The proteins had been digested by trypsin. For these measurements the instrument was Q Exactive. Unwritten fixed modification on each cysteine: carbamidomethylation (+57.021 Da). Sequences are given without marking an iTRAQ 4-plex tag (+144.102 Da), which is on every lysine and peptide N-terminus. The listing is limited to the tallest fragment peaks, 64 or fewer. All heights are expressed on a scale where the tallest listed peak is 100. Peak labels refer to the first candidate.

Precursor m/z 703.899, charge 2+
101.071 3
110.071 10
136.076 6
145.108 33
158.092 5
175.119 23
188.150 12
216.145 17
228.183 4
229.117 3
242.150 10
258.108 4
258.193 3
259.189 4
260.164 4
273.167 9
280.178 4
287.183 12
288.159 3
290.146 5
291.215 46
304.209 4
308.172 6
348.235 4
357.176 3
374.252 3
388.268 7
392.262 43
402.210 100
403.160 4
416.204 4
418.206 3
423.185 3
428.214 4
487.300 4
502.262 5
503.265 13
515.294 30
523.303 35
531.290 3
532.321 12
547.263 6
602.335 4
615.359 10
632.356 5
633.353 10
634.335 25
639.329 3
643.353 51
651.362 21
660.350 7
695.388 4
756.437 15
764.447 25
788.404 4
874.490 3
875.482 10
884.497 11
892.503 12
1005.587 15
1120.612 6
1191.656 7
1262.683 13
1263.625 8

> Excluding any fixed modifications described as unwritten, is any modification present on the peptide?
Modifications to report: none.

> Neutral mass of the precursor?
Taking the proton mass 1.00728 off the m/z and then multiplying by 2 gives 1405.783 Da.

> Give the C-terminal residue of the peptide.
Lysine, i.e. K.

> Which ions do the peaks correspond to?
ion	m/z
y1	291.215
y2	392.262
y3	523.303
y4	651.362
y5	764.447
y6	892.503
y7	1005.587
y8	1120.612
y9	1191.656
b1	216.145
b2	287.183
b3	402.210
b4	515.294
b5	643.353
b6	756.437
b7	884.497
y2-H2O	374.252
y4-H2O	633.353
y4-NH3	634.335
y6-H2O	874.490
y6-NH3	875.482
a1	188.150
a2	259.189
a4	487.300
a5	615.359
precursor-NH3(2+)	695.388
DL internal	229.117
LQ internal	242.150
DLQ internal	357.176
ADLQ internal	428.214
immonium Q	101.071
cleaved tag	145.108

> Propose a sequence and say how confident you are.
AADLQIQMTK
ID confidence: 0.99
Not ruled out: none in contention